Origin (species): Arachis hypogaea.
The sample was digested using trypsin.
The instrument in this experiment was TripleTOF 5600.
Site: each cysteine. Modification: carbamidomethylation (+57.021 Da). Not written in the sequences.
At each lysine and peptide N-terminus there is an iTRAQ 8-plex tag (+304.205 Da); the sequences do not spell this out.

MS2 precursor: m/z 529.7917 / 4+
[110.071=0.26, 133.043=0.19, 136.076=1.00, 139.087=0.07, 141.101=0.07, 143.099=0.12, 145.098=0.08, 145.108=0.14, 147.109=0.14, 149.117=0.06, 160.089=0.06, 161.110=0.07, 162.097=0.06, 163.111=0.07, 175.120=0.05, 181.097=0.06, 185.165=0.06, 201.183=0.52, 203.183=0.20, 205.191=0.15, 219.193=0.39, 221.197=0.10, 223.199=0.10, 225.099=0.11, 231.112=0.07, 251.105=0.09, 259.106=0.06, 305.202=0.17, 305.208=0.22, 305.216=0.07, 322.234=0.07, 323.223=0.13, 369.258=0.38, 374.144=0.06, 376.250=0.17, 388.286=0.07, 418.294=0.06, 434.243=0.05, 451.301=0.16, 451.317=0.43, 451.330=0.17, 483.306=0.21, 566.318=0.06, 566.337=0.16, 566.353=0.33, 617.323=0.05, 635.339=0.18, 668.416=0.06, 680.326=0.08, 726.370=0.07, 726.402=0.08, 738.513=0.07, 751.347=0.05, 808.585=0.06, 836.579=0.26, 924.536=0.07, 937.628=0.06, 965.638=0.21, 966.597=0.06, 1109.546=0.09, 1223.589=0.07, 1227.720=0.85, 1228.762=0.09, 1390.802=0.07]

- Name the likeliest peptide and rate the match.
  KVEFDYCDK
How sure: confident

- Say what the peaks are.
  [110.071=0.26 unassigned, 133.043=0.19 C(cam) immonium, 136.076=1.00 Y immonium, 139.087=0.07 unassigned, 141.101=0.07 unassigned, 143.099=0.12 unassigned, 145.098=0.08 unassigned, 145.108=0.14 unassigned, 147.109=0.14 unassigned, 149.117=0.06 unassigned, 160.089=0.06 unassigned, 161.110=0.07 unassigned, 162.097=0.06 unassigned, 163.111=0.07 unassigned, 175.120=0.05 unassigned, 181.097=0.06 unassigned, 185.165=0.06 unassigned, 201.183=0.52 unassigned, 203.183=0.20 unassigned, 205.191=0.15 unassigned, 219.193=0.39 unassigned, 221.197=0.10 unassigned, 223.199=0.10 unassigned, 225.099=0.11 unassigned, 231.112=0.07 unassigned, 251.105=0.09 unassigned, 259.106=0.06 unassigned, 305.202=0.17 unassigned, 305.208=0.22 unassigned, 305.216=0.07 unassigned, 322.234=0.07 unassigned, 323.223=0.13 unassigned, 369.258=0.38 b1++, 374.144=0.06 unassigned, 376.250=0.17 unassigned, 388.286=0.07 unassigned, 418.294=0.06 unassigned, 434.243=0.05 unassigned, 451.301=0.16 unassigned, 451.317=0.43 y1, 451.330=0.17 unassigned, 483.306=0.21 b3++, 566.318=0.06 unassigned, 566.337=0.16 unassigned, 566.353=0.33 y2, 617.323=0.05 unassigned, 635.339=0.18 unassigned, 668.416=0.06 unassigned, 680.326=0.08 unassigned, 726.370=0.07 y3, 726.402=0.08 unassigned, 738.513=0.07 unassigned, 751.347=0.05 unassigned, 808.585=0.06 a2, 836.579=0.26 b2, 924.536=0.07 unassigned, 937.628=0.06 a3, 965.638=0.21 b3, 966.597=0.06 unassigned, 1109.546=0.09 unassigned, 1223.589=0.07 unassigned, 1227.720=0.85 b5, 1228.762=0.09 unassigned, 1390.802=0.07 b6]

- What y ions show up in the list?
  y1, y2 and y3.

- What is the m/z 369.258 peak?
  The ion b1++ accounts for m/z 369.258: the first residue (K), charge 2+.